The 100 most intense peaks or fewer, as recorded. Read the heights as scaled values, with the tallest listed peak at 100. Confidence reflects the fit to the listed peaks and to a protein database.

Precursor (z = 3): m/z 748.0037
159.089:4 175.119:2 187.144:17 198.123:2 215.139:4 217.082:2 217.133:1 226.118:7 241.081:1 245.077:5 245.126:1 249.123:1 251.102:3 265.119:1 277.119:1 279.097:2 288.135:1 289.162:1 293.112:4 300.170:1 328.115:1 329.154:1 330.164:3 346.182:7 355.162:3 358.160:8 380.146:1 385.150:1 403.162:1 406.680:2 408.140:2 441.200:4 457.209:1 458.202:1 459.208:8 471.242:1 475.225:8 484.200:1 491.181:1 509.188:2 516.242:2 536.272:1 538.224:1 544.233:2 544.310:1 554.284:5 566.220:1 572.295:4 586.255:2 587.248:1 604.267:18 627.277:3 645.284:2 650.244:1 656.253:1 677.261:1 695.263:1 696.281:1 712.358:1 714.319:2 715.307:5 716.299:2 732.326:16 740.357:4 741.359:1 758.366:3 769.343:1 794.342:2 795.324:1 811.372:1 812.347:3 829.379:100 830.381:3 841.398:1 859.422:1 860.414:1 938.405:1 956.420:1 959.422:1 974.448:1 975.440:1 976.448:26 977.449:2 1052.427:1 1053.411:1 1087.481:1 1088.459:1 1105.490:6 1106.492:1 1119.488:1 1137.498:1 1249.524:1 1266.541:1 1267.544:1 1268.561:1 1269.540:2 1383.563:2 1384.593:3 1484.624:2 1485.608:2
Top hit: TIDELWTDYEFPQEEGNR
ID confidence: confident, 99%
Modified residues: none
Precursor mass error: +1.4 ppm
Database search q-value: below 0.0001
Precursor neutral mass: 2240.989 Da
Residues whose order the peaks leave open: T1-I2
Peak assignments: 159.089 [W immonium] | 175.119 [y1] | 187.144 [a2] | 198.123 [int. PQ-28] | 215.139 [b2] | 217.082 [int. TD] | 217.133 [int. FP-28] | 226.118 [int. PQ] | 245.077 [int. DE] | 245.126 [int. FP] | 249.123 [int. EF-28] | 251.102 [int. DY-28] | 265.119 [int. YE-28] | 277.119 [int. EF] | 279.097 [int. DY] | 288.135 [int. WT] | 289.162 [y2] | 293.112 [int. YE] | 300.170 [int. LW] | 329.154 [y3-17] | 330.164 [b3] | 346.182 [y3] | 355.162 [int. PQE] | 358.160 [int. IDE] | 380.146 [int. TDY] | 385.150 [int. WTD-18] | 403.162 [int. WTD] | 406.680 [y7-17^2] | 408.140 [int. DYE] | 441.200 [b4-18] | 458.202 [y4-17] | 459.208 [b4] | 471.242 [int. IDEL] | 475.225 [y4] | 484.200 [int. PQEE] | 509.188 [int. TDYE] | 516.242 [int. LWTD] | 554.284 [b5-18] | 566.220 [int. WTDY] | 572.295 [b5] | 586.255 [y5-18] | 604.267 [y5] | 714.319 [y6-18] | 732.326 [y6] | 740.357 [b6-18] | 741.359 [b6-18 M+1] | 758.366 [b6] | 811.372 [y7-18] | 812.347 [y7-17] | 829.379 [y7] | 830.381 [y7 M+1] | 859.422 [b7] | 959.422 [y8-17] | 974.448 [b8] | 976.448 [y8] | 977.449 [y8 M+1] | 1087.481 [y9-18] | 1088.459 [y9-17] | 1105.490 [y9] | 1106.492 [y9 M+1] | 1119.488 [b9-18] | 1137.498 [b9] | 1266.541 [b10] | 1267.544 [b10 M+1] | 1268.561 [y10] | 1484.624 [y12]

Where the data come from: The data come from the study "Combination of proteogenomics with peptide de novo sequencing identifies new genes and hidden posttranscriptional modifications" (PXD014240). The material is from Sordaria macrospora. Recorded for this sample: strain: R19027 (wild type); genotype: wild type; genome: PRJNA391581; material: mycelium; time: 7 days; medium: BMM liquid medium; method: trypsin digestion, pH 8. Protein cleavage by trypsin.